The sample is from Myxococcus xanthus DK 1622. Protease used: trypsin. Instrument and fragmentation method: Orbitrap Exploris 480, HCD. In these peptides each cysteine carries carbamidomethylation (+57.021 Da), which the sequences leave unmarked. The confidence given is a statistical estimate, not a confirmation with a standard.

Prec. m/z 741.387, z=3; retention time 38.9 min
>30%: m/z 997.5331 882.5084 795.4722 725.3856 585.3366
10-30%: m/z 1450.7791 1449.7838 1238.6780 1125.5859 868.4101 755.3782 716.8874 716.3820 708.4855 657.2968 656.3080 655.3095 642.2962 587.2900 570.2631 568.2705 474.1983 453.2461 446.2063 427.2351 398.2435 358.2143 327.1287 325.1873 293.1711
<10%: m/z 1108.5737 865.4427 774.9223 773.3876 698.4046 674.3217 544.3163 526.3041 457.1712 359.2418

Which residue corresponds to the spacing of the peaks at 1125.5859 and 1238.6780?
Gap: 113.0921 | Match: leucine or isoleucine (L/I) | Residue mass: 113.0841

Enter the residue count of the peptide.
It has 20 residues.

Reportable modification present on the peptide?
The answer is no.

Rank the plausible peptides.
1. DNPFLSVPNLQDSPIPEALR	99%

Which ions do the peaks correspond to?
m/z 293.1711: y5++
m/z 325.1873: int(PNL)
m/z 327.1287: b3+
m/z 358.2143: int(PFL)
m/z 359.2418: y3+
m/z 398.2435: y7++
m/z 446.2063: a4+
m/z 453.2461: int(PNLQ)
m/z 457.1712: b4-NH3+
m/z 474.1983: b4+
m/z 544.3163: int(PFLSV)
m/z 568.2705: int(PNLQD)
m/z 570.2631: b5-NH3+
m/z 585.3366: y5+
m/z 587.2900: b5+
m/z 655.3095: int(PNLQDS)
m/z 656.3080: b6-H2O+
m/z 657.2968: b6-NH3+
m/z 674.3217: b6+
m/z 716.3820: y13-H2O++
m/z 716.8874: y13-NH3++
m/z 725.3856: y13++
m/z 755.3782: b7-H2O+
m/z 773.3876: b7+
m/z 774.9223: y14++
m/z 795.4722: y7+
m/z 882.5084: y8+
m/z 997.5331: y9+
m/z 1108.5737: y10-NH3+
m/z 1125.5859: y10+
m/z 1238.6780: y11+
m/z 1449.7838: y13+
m/z 1450.7791: y13+ iso1

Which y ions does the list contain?
y3, y5, y7, y8, y9, y10, y11, y13 and y14.

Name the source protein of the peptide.
Serine/threonine protein phosphatase, 2C family (MXAN_5349, Q1D1H4), residues 78 to 97.